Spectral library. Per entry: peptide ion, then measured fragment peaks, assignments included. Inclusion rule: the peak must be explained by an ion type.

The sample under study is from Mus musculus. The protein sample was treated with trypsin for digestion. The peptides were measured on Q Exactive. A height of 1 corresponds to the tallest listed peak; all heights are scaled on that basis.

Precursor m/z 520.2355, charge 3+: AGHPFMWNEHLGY
110.072;1.00(immonium H)  159.092;0.97(immonium W)  266.124;0.40(b3)  136.076;0.24(immonium Y)  510.246;0.21(b5)  381.151;0.19(int NEH)  104.053;0.15(immonium M)  245.128;0.13(y4^2)
249.098;0.11(int EH-H2O)  363.141;0.11(int NEH-H2O)  182.081;0.11(y1)  251.150;0.11(int HL)  267.109;0.09(int EH)  641.286;0.09(b6)  248.114;0.09(b3-H2O)  482.251;0.08(a5)
120.081;0.08(immonium F)  489.246;0.08(y4)  235.119;0.07(int HP)  363.177;0.06(b4)  223.155;0.05(int HL-CO)  494.236;0.05(int NEHL)  613.292;0.05(a6)  732.330;0.05(y6)
195.087;0.05(int GH)  380.192;0.04(int EHL)  239.104;0.04(y2)  167.092;0.03(int GH-CO)  382.186;0.03(int HPF)  376.168;0.03(int PFM)  567.231;0.03(int WNEH)
Confidence: 99%

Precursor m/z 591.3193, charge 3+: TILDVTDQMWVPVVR
470.308;1.00(y4)  187.144;0.95(a2)  159.092;0.89(immonium W)  755.456;0.36(y6)  175.119;0.35(y1)  569.377;0.34(y5)  215.139;0.27(b2)  197.128;0.21(b2-H2O)
101.071;0.19(immonium Q)  104.053;0.16(immonium M)  235.658;0.13(y4^2)  257.160;0.13(y2-NH3)  453.281;0.12(y4-NH3)  201.123;0.11(int VT)  345.140;0.09(int TDQ)  373.255;0.09(y3)
443.249;0.09(b4)  886.491;0.09(y7)  296.196;0.08(int VPV)  244.092;0.07(int DQ)  274.187;0.07(y2)  229.118;0.06(int LD)  215.102;0.06(int DV)  429.234;0.06(int LDVT)
187.107;0.06(int DV-CO)  158.092;0.05(y1-NH3)  316.150;0.04(int DVT)
Confidence: 99%